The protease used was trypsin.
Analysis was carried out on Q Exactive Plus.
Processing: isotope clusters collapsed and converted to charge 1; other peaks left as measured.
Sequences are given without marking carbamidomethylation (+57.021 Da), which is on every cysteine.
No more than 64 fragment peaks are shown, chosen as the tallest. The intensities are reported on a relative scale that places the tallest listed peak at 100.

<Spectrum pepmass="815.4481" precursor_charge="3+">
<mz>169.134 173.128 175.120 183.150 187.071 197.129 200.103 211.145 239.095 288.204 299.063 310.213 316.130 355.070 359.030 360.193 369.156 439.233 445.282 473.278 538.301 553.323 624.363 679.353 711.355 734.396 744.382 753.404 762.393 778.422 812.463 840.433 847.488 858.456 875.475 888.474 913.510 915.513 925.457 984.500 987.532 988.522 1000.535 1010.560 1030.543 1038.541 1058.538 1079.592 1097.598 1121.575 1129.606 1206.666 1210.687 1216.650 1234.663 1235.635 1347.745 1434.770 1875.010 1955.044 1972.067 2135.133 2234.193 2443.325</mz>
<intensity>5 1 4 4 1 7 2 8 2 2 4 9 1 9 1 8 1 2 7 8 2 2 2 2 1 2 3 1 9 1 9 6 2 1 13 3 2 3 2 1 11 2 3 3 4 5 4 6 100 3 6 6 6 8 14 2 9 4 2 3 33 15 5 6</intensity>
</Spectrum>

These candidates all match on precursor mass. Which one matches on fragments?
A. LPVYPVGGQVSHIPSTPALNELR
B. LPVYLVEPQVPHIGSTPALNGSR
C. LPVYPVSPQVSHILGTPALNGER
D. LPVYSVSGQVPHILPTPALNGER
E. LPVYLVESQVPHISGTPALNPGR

A, i.e. LPVYPVGGQVSHIPSTPALNELR. The counts of b and y ions that match are 19 for A, 7 for B, 9 for C, 8 for D and 7 for E.

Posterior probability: 99%
Marked peaks:
* 1097.598 = b11
* 1972.067 = y19
* 2135.133 = y20
* 1234.663 = b12
* 812.463 = y7
* 1347.745 = b13
* 310.213 = b3
* 360.193 = PVY internal
* 211.145 = b2
* 473.278 = b4
* 1216.650 = b12-H2O
* 445.282 = a4
* 197.129 = PV internal
* 1206.666 = a12
* 1210.687 = y11
* 1079.592 = b11-H2O
* 2234.193 = y21
* 169.134 = PV-CO internal
* 1434.770 = y13
* 183.150 = a2
* 175.120 = y1
* 1955.044 = y19-NH3
* 888.474 = y17^2+
* 1000.535 = y9
* 1010.560 = b10
* 538.301 = PVGGQV internal
* 288.204 = y2
* 1875.010 = y18
* 439.233 = PVGGQ internal
* 913.510 = y8